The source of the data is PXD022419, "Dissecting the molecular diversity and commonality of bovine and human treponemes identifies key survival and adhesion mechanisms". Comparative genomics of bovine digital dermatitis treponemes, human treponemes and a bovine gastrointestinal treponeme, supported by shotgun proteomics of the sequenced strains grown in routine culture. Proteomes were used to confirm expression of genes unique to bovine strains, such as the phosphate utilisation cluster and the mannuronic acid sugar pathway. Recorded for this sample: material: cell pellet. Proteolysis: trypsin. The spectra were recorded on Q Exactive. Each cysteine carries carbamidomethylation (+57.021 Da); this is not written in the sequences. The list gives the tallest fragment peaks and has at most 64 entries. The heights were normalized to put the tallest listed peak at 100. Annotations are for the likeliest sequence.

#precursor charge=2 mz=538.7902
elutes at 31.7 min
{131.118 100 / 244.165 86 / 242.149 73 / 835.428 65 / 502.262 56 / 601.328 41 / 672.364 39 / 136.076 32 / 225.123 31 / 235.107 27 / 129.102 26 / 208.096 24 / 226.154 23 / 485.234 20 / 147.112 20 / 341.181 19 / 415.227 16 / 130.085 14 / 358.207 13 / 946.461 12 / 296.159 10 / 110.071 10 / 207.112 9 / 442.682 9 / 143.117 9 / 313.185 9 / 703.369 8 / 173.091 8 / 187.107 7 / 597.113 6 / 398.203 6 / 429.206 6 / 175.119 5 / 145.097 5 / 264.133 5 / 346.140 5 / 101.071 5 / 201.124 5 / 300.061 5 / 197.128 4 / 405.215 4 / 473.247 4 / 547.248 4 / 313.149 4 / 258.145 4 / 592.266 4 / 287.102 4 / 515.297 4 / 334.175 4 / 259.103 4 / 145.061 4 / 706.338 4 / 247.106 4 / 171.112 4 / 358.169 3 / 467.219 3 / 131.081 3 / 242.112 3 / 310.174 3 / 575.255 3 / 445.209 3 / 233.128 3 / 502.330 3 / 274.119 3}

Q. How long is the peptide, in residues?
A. The peptide has 10 residues.

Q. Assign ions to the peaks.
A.
  147.11 y1
  244.17 y2
  358.21 y3
  415.23 y4
  502.26 y5
  601.33 y6
  672.36 y7
  835.43 y8
  242.15 b2
  405.22 b3
  129.10 y1-H2O
  130.09 y1-NH3
  226.15 y2-H2O
  341.18 y3-NH3
  398.20 y4-NH3
  485.23 y5-NH3
  946.46 y9-NH3
  225.12 b2-NH3
  143.12 internal-AV-CO
  145.06 internal-SG
  171.11 internal-AV
  187.11 internal-VS
  207.11 internal-YA-CO
  235.11 internal-YA
  258.15 internal-AVS
  259.10 internal-SGN
  334.18 internal-YAV
  358.17 internal-VSGN
  101.07 Q immonium
  136.08 Y immonium

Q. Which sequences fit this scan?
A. LQYAVSGNPK
Probability: 99%
Could also be: n/a

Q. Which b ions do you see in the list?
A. b2 and b3.

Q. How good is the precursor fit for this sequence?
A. From the calculated m/z, 538.7904, an error of -0.3 ppm follows.

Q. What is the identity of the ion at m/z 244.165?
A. m/z 244.165 is y2: the last 2 residues (PK), charge 1+.

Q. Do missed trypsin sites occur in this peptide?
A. It has none.